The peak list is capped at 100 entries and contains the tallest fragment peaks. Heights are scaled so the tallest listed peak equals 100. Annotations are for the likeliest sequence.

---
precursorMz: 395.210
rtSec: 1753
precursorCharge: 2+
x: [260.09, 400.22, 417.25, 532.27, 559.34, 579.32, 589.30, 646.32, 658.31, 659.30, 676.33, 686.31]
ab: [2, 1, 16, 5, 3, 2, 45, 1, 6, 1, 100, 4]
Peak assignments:
- y3, 417.25
- y4, 532.27
- y5, 589.30
- y6, 676.33
- y3-NH3, 400.22
- y6-H2O, 658.31
- y6-NH3, 659.30
- int SGD, 260.09
Call: LSGDLER
ID confidence: secure
Close rivals: nothing close
Matched intensity: 95%; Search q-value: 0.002; Order not fixed by the main ion series: L5-R7

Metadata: The sample was digested using trypsin. Mass spectrometer: timsTOF HT.